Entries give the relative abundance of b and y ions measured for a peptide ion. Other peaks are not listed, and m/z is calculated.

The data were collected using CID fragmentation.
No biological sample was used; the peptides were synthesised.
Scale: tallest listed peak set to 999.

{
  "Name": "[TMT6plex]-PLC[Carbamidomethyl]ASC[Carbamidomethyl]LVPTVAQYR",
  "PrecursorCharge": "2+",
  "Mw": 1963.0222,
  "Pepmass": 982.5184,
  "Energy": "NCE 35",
  "ions": [
  {"mz": 440.307, "intensity": 120, "annotation": "b2"},
  {"mz": 466.241, "intensity": 20, "annotation": "y3"},
  {"mz": 537.278, "intensity": 80, "annotation": "y4"},
  {"mz": 600.338, "intensity": 160, "annotation": "b3"},
  {"mz": 603.819, "intensity": 40, "annotation": "y10^2"},
  {"mz": 636.346, "intensity": 40, "annotation": "y5"},
  {"mz": 671.375, "intensity": 130, "annotation": "b4"},
  {"mz": 737.394, "intensity": 30, "annotation": "y6"},
  {"mz": 758.407, "intensity": 110, "annotation": "b5"},
  {"mz": 834.447, "intensity": 999, "annotation": "y7"},
  {"mz": 918.438, "intensity": 270, "annotation": "b6"},
  {"mz": 933.515, "intensity": 220, "annotation": "y8"},
  {"mz": 1031.521, "intensity": 450, "annotation": "b7"},
  {"mz": 1046.599, "intensity": 120, "annotation": "y9"},
  {"mz": 1130.590, "intensity": 989, "annotation": "b8"},
  {"mz": 1206.630, "intensity": 130, "annotation": "y10"},
  {"mz": 1293.662, "intensity": 260, "annotation": "y11"},
  {"mz": 1328.690, "intensity": 40, "annotation": "b10"},
  {"mz": 1364.699, "intensity": 200, "annotation": "y12"},
  {"mz": 1427.759, "intensity": 40, "annotation": "b11"},
  {"mz": 1498.796, "intensity": 30, "annotation": "b12"},
  {"mz": 1524.730, "intensity": 200, "annotation": "y13"},
  {"mz": 1626.854, "intensity": 20, "annotation": "b13"},
  {"mz": 1637.814, "intensity": 40, "annotation": "y14"},
  {"mz": 1789.918, "intensity": 40, "annotation": "b14"}
]
}

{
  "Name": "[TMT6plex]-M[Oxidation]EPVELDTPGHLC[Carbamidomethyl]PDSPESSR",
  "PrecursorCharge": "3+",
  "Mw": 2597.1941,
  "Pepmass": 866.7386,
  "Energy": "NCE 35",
  "ions": [
  {"mz": 349.183, "intensity": 57, "annotation": "y3"},
  {"mz": 478.226, "intensity": 29, "annotation": "y4"},
  {"mz": 506.248, "intensity": 86, "annotation": "b2"},
  {"mz": 575.278, "intensity": 86, "annotation": "y5"},
  {"mz": 642.786, "intensity": 143, "annotation": "y11^2"},
  {"mz": 662.310, "intensity": 685, "annotation": "y6"},
  {"mz": 671.296, "intensity": 57, "annotation": "y12^2"},
  {"mz": 702.369, "intensity": 57, "annotation": "b4"},
  {"mz": 719.823, "intensity": 542, "annotation": "y13^2"},
  {"mz": 726.356, "intensity": 485, "annotation": "b11^2"},
  {"mz": 770.346, "intensity": 999, "annotation": "y14^2"},
  {"mz": 777.337, "intensity": 86, "annotation": "y7"},
  {"mz": 782.898, "intensity": 400, "annotation": "b12^2"},
  {"mz": 827.860, "intensity": 57, "annotation": "y15^2"},
  {"mz": 831.412, "intensity": 628, "annotation": "b5"},
  {"mz": 874.390, "intensity": 285, "annotation": "y8"},
  {"mz": 884.402, "intensity": 57, "annotation": "y16^2"},
  {"mz": 968.953, "intensity": 514, "annotation": "b15^2"},
  {"mz": 998.457, "intensity": 29, "annotation": "y18^2"},
  {"mz": 1012.469, "intensity": 57, "annotation": "b16^2"},
  {"mz": 1034.421, "intensity": 514, "annotation": "y9"},
  {"mz": 1046.984, "intensity": 114, "annotation": "y19^2"},
  {"mz": 1059.523, "intensity": 514, "annotation": "b7"},
  {"mz": 1060.995, "intensity": 86, "annotation": "b17^2"},
  {"mz": 1125.516, "intensity": 57, "annotation": "b18^2"},
  {"mz": 1147.505, "intensity": 228, "annotation": "y10"},
  {"mz": 1160.571, "intensity": 257, "annotation": "b8"},
  {"mz": 1212.548, "intensity": 57, "annotation": "b20^2"},
  {"mz": 1314.645, "intensity": 29, "annotation": "b10"},
  {"mz": 1341.585, "intensity": 29, "annotation": "y12"},
  {"mz": 1438.638, "intensity": 57, "annotation": "y13"}
]
}

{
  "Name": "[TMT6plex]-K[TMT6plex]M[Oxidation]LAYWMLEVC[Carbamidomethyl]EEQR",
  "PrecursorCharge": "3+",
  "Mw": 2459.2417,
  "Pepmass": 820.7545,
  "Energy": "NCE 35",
  "ions": [
  {"mz": 303.178, "intensity": 250, "annotation": "y2"},
  {"mz": 424.277, "intensity": 125, "annotation": "b3^2"},
  {"mz": 432.220, "intensity": 125, "annotation": "y3"},
  {"mz": 459.796, "intensity": 375, "annotation": "b4^2"},
  {"mz": 541.328, "intensity": 624, "annotation": "b5^2"},
  {"mz": 561.263, "intensity": 250, "annotation": "y4"},
  {"mz": 634.367, "intensity": 999, "annotation": "b6^2"},
  {"mz": 699.888, "intensity": 999, "annotation": "b7^2"},
  {"mz": 721.293, "intensity": 749, "annotation": "y5"},
  {"mz": 756.430, "intensity": 999, "annotation": "b8^2"},
  {"mz": 870.485, "intensity": 624, "annotation": "b10^2"},
  {"mz": 918.585, "intensity": 125, "annotation": "b4"},
  {"mz": 949.404, "intensity": 999, "annotation": "y7"},
  {"mz": 950.500, "intensity": 375, "annotation": "b11^2"},
  {"mz": 1015.022, "intensity": 250, "annotation": "b12^2"},
  {"mz": 1062.488, "intensity": 999, "annotation": "y8"},
  {"mz": 1079.543, "intensity": 500, "annotation": "b13^2"},
  {"mz": 1081.648, "intensity": 125, "annotation": "b5"},
  {"mz": 1143.572, "intensity": 125, "annotation": "b14^2"},
  {"mz": 1193.529, "intensity": 624, "annotation": "y9"},
  {"mz": 1379.608, "intensity": 250, "annotation": "y10"},
  {"mz": 1542.672, "intensity": 125, "annotation": "y11"}
]
}

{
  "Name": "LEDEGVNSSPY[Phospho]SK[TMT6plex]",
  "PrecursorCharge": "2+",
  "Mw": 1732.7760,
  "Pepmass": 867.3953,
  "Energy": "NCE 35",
  "ions": [
  {"mz": 358.161, "intensity": 40, "annotation": "b3"},
  {"mz": 376.276, "intensity": 50, "annotation": "y1"},
  {"mz": 463.308, "intensity": 50, "annotation": "y2"},
  {"mz": 487.203, "intensity": 30, "annotation": "b4"},
  {"mz": 544.225, "intensity": 20, "annotation": "b5"},
  {"mz": 624.297, "intensity": 20, "annotation": "y9^2"},
  {"mz": 643.293, "intensity": 120, "annotation": "b6"},
  {"mz": 688.818, "intensity": 50, "annotation": "y10^2"},
  {"mz": 706.337, "intensity": 40, "annotation": "y3"},
  {"mz": 746.332, "intensity": 100, "annotation": "y11^2"},
  {"mz": 757.336, "intensity": 110, "annotation": "b7"},
  {"mz": 803.390, "intensity": 999, "annotation": "y4"},
  {"mz": 810.853, "intensity": 100, "annotation": "y12^2"},
  {"mz": 844.368, "intensity": 140, "annotation": "b8"},
  {"mz": 890.422, "intensity": 360, "annotation": "y5"},
  {"mz": 931.400, "intensity": 140, "annotation": "b9"},
  {"mz": 977.454, "intensity": 170, "annotation": "y6"},
  {"mz": 1091.497, "intensity": 360, "annotation": "y7"},
  {"mz": 1190.566, "intensity": 20, "annotation": "y8"},
  {"mz": 1247.587, "intensity": 70, "annotation": "y9"},
  {"mz": 1271.483, "intensity": 10, "annotation": "b11"},
  {"mz": 1358.515, "intensity": 20, "annotation": "b12"}
]
}

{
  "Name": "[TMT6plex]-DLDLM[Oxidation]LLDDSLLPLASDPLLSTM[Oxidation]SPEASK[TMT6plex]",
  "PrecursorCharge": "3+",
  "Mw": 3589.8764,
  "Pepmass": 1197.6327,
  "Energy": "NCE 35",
  "ions": [
  {"mz": 376.276, "intensity": 44, "annotation": "y1"},
  {"mz": 458.281, "intensity": 11, "annotation": "b2"},
  {"mz": 463.308, "intensity": 88, "annotation": "y2"},
  {"mz": 534.345, "intensity": 55, "annotation": "y3"},
  {"mz": 573.308, "intensity": 44, "annotation": "b3"},
  {"mz": 591.797, "intensity": 11, "annotation": "y9^2"},
  {"mz": 648.339, "intensity": 22, "annotation": "y10^2"},
  {"mz": 663.387, "intensity": 11, "annotation": "y4"},
  {"mz": 686.392, "intensity": 44, "annotation": "b4"},
  {"mz": 753.408, "intensity": 230, "annotation": "y12^2"},
  {"mz": 760.440, "intensity": 307, "annotation": "y5"},
  {"mz": 810.921, "intensity": 22, "annotation": "y13^2"},
  {"mz": 833.428, "intensity": 110, "annotation": "b5"},
  {"mz": 847.472, "intensity": 329, "annotation": "y6"},
  {"mz": 854.437, "intensity": 33, "annotation": "y14^2"},
  {"mz": 889.956, "intensity": 66, "annotation": "y15^2"},
  {"mz": 946.512, "intensity": 88, "annotation": "b6"},
  {"mz": 995.024, "intensity": 999, "annotation": "y17^2"},
  {"mz": 1051.566, "intensity": 220, "annotation": "y18^2"},
  {"mz": 1059.596, "intensity": 110, "annotation": "b7"},
  {"mz": 1095.555, "intensity": 165, "annotation": "y8"},
  {"mz": 1108.108, "intensity": 33, "annotation": "y19^2"},
  {"mz": 1151.624, "intensity": 11, "annotation": "y20^2"},
  {"mz": 1174.623, "intensity": 33, "annotation": "b8"},
  {"mz": 1182.587, "intensity": 209, "annotation": "y9"},
  {"mz": 1266.651, "intensity": 33, "annotation": "y22^2"},
  {"mz": 1289.650, "intensity": 44, "annotation": "b9"},
  {"mz": 1295.671, "intensity": 77, "annotation": "y10"},
  {"mz": 1323.193, "intensity": 11, "annotation": "y23^2"},
  {"mz": 1376.682, "intensity": 22, "annotation": "b10"},
  {"mz": 1379.735, "intensity": 11, "annotation": "y24^2"},
  {"mz": 1408.755, "intensity": 22, "annotation": "y11"},
  {"mz": 1489.766, "intensity": 220, "annotation": "b11"},
  {"mz": 1505.808, "intensity": 187, "annotation": "y12"},
  {"mz": 1509.795, "intensity": 11, "annotation": "y26^2"},
  {"mz": 1602.850, "intensity": 999, "annotation": "b12"},
  {"mz": 1620.835, "intensity": 55, "annotation": "y13"},
  {"mz": 1707.867, "intensity": 77, "annotation": "y14"},
  {"mz": 1778.904, "intensity": 22, "annotation": "y15"},
  {"mz": 1812.987, "intensity": 66, "annotation": "b14"},
  {"mz": 1884.024, "intensity": 55, "annotation": "b15"},
  {"mz": 1971.056, "intensity": 44, "annotation": "b16"},
  {"mz": 1989.041, "intensity": 88, "annotation": "y17"}
]
}

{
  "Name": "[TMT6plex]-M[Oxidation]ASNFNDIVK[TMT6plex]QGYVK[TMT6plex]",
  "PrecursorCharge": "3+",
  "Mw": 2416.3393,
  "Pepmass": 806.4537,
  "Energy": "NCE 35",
  "ions": [
  {"mz": 376.276, "intensity": 210, "annotation": "y1"},
  {"mz": 377.206, "intensity": 70, "annotation": "b1"},
  {"mz": 448.243, "intensity": 20, "annotation": "b2"},
  {"mz": 475.344, "intensity": 110, "annotation": "y2"},
  {"mz": 535.275, "intensity": 10, "annotation": "b3"},
  {"mz": 590.876, "intensity": 240, "annotation": "y6^2"},
  {"mz": 638.407, "intensity": 80, "annotation": "y3"},
  {"mz": 640.411, "intensity": 160, "annotation": "y7^2"},
  {"mz": 649.318, "intensity": 40, "annotation": "b4"},
  {"mz": 695.429, "intensity": 280, "annotation": "y4"},
  {"mz": 696.953, "intensity": 999, "annotation": "y8^2"},
  {"mz": 754.466, "intensity": 100, "annotation": "y9^2"},
  {"mz": 796.386, "intensity": 30, "annotation": "b5"},
  {"mz": 797.937, "intensity": 90, "annotation": "b10^2"},
  {"mz": 811.488, "intensity": 30, "annotation": "y10^2"},
  {"mz": 823.488, "intensity": 160, "annotation": "y5"},
  {"mz": 861.966, "intensity": 210, "annotation": "b11^2"},
  {"mz": 885.022, "intensity": 70, "annotation": "y11^2"},
  {"mz": 890.477, "intensity": 60, "annotation": "b12^2"},
  {"mz": 910.429, "intensity": 20, "annotation": "b6"},
  {"mz": 942.043, "intensity": 130, "annotation": "y12^2"},
  {"mz": 972.008, "intensity": 150, "annotation": "b13^2"},
  {"mz": 985.559, "intensity": 190, "annotation": "y13^2"},
  {"mz": 1021.078, "intensity": 440, "annotation": "y14^2"},
  {"mz": 1025.456, "intensity": 270, "annotation": "b7"},
  {"mz": 1138.540, "intensity": 50, "annotation": "b8"},
  {"mz": 1180.745, "intensity": 80, "annotation": "y6"},
  {"mz": 1237.608, "intensity": 70, "annotation": "b9"},
  {"mz": 1279.814, "intensity": 40, "annotation": "y7"},
  {"mz": 1392.898, "intensity": 10, "annotation": "y8"}
]
}

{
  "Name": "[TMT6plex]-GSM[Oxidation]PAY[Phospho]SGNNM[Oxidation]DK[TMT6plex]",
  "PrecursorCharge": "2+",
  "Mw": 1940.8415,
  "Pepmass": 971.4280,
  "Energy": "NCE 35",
  "ions": [
  {"mz": 287.192, "intensity": 20, "annotation": "b1"},
  {"mz": 374.224, "intensity": 120, "annotation": "b2"},
  {"mz": 376.276, "intensity": 519, "annotation": "y1"},
  {"mz": 491.303, "intensity": 60, "annotation": "y2"},
  {"mz": 521.259, "intensity": 230, "annotation": "b3"},
  {"mz": 638.338, "intensity": 30, "annotation": "y3"},
  {"mz": 662.776, "intensity": 10, "annotation": "y9^2"},
  {"mz": 689.349, "intensity": 50, "annotation": "b5"},
  {"mz": 711.302, "intensity": 20, "annotation": "y10^2"},
  {"mz": 752.381, "intensity": 70, "annotation": "y4"},
  {"mz": 828.336, "intensity": 10, "annotation": "y12^2"},
  {"mz": 866.424, "intensity": 40, "annotation": "y5"},
  {"mz": 923.445, "intensity": 999, "annotation": "y6"},
  {"mz": 932.379, "intensity": 170, "annotation": "b6"},
  {"mz": 1010.477, "intensity": 110, "annotation": "y7"},
  {"mz": 1019.411, "intensity": 20, "annotation": "b7"},
  {"mz": 1076.432, "intensity": 30, "annotation": "b8"},
  {"mz": 1190.475, "intensity": 50, "annotation": "b9"},
  {"mz": 1253.507, "intensity": 50, "annotation": "y8"},
  {"mz": 1304.518, "intensity": 50, "annotation": "b10"},
  {"mz": 1324.544, "intensity": 50, "annotation": "y9"},
  {"mz": 1421.597, "intensity": 290, "annotation": "y10"},
  {"mz": 1451.553, "intensity": 20, "annotation": "b11"},
  {"mz": 1566.580, "intensity": 290, "annotation": "b12"},
  {"mz": 1568.632, "intensity": 40, "annotation": "y11"},
  {"mz": 1655.664, "intensity": 20, "annotation": "y12"}
]
}

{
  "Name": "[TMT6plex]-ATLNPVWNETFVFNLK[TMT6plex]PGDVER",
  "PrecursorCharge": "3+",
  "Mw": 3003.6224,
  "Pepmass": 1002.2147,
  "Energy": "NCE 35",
  "ions": [
  {"mz": 301.207, "intensity": 70, "annotation": "b1"},
  {"mz": 402.255, "intensity": 120, "annotation": "b2"},
  {"mz": 403.230, "intensity": 410, "annotation": "y3"},
  {"mz": 515.339, "intensity": 160, "annotation": "b3"},
  {"mz": 518.257, "intensity": 30, "annotation": "y4"},
  {"mz": 571.840, "intensity": 30, "annotation": "y8^2"},
  {"mz": 575.278, "intensity": 30, "annotation": "y5"},
  {"mz": 629.382, "intensity": 529, "annotation": "b4"},
  {"mz": 672.331, "intensity": 729, "annotation": "y6"},
  {"mz": 702.396, "intensity": 140, "annotation": "y10^2"},
  {"mz": 726.435, "intensity": 90, "annotation": "b5"},
  {"mz": 751.930, "intensity": 390, "annotation": "y11^2"},
  {"mz": 825.503, "intensity": 529, "annotation": "b6"},
  {"mz": 875.988, "intensity": 240, "annotation": "y13^2"},
  {"mz": 940.509, "intensity": 70, "annotation": "y14^2"},
  {"mz": 1011.582, "intensity": 140, "annotation": "b7"},
  {"mz": 1029.589, "intensity": 200, "annotation": "y7"},
  {"mz": 1090.571, "intensity": 180, "annotation": "y16^2"},
  {"mz": 1125.625, "intensity": 100, "annotation": "b8"},
  {"mz": 1140.105, "intensity": 30, "annotation": "y17^2"},
  {"mz": 1142.673, "intensity": 90, "annotation": "y8"},
  {"mz": 1167.156, "intensity": 999, "annotation": "b16^2"},
  {"mz": 1188.631, "intensity": 450, "annotation": "y18^2"},
  {"mz": 1244.194, "intensity": 40, "annotation": "b18^2"},
  {"mz": 1245.653, "intensity": 170, "annotation": "y19^2"},
  {"mz": 1254.668, "intensity": 110, "annotation": "b9"},
  {"mz": 1256.716, "intensity": 190, "annotation": "y9"},
  {"mz": 1301.707, "intensity": 719, "annotation": "b19^2"},
  {"mz": 1302.195, "intensity": 410, "annotation": "y20^2"},
  {"mz": 1351.241, "intensity": 40, "annotation": "b20^2"},
  {"mz": 1352.719, "intensity": 170, "annotation": "y21^2"},
  {"mz": 1355.716, "intensity": 80, "annotation": "b10"},
  {"mz": 1403.784, "intensity": 260, "annotation": "y10"},
  {"mz": 1415.763, "intensity": 430, "annotation": "b21^2"},
  {"mz": 1502.784, "intensity": 280, "annotation": "b11"},
  {"mz": 1601.853, "intensity": 40, "annotation": "b12"},
  {"mz": 1649.921, "intensity": 40, "annotation": "y12"},
  {"mz": 1748.921, "intensity": 40, "annotation": "b13"},
  {"mz": 1750.969, "intensity": 30, "annotation": "y13"},
  {"mz": 1880.011, "intensity": 20, "annotation": "y14"},
  {"mz": 1976.048, "intensity": 30, "annotation": "b15"},
  {"mz": 1994.054, "intensity": 20, "annotation": "y15"}
]
}

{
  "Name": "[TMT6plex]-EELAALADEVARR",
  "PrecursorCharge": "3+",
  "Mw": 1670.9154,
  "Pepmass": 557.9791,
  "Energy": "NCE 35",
  "ions": [
  {"mz": 175.119, "intensity": 149, "annotation": "y1"},
  {"mz": 201.632, "intensity": 13, "annotation": "y3^2"},
  {"mz": 251.166, "intensity": 243, "annotation": "y4^2"},
  {"mz": 315.688, "intensity": 972, "annotation": "y5^2"},
  {"mz": 331.220, "intensity": 40, "annotation": "y2"},
  {"mz": 359.213, "intensity": 54, "annotation": "b1"},
  {"mz": 373.201, "intensity": 67, "annotation": "y6^2"},
  {"mz": 402.257, "intensity": 95, "annotation": "y3"},
  {"mz": 408.720, "intensity": 67, "annotation": "y7^2"},
  {"mz": 465.262, "intensity": 81, "annotation": "y8^2"},
  {"mz": 488.255, "intensity": 122, "annotation": "b2"},
  {"mz": 500.780, "intensity": 175, "annotation": "y9^2"},
  {"mz": 501.326, "intensity": 756, "annotation": "y4"},
  {"mz": 536.299, "intensity": 189, "annotation": "y10^2"},
  {"mz": 592.841, "intensity": 162, "annotation": "y11^2"},
  {"mz": 601.339, "intensity": 162, "annotation": "b3"},
  {"mz": 630.368, "intensity": 122, "annotation": "y5"},
  {"mz": 657.362, "intensity": 607, "annotation": "y12^2"},
  {"mz": 672.377, "intensity": 405, "annotation": "b4"},
  {"mz": 743.414, "intensity": 918, "annotation": "b5"},
  {"mz": 745.395, "intensity": 122, "annotation": "y6"},
  {"mz": 749.409, "intensity": 999, "annotation": "b12^2"},
  {"mz": 816.432, "intensity": 40, "annotation": "y7"},
  {"mz": 856.498, "intensity": 243, "annotation": "b6"},
  {"mz": 927.535, "intensity": 81, "annotation": "b7"},
  {"mz": 929.516, "intensity": 13, "annotation": "y8"},
  {"mz": 1042.562, "intensity": 459, "annotation": "b8"},
  {"mz": 1171.604, "intensity": 67, "annotation": "b9"},
  {"mz": 1341.710, "intensity": 13, "annotation": "b11"}
]
}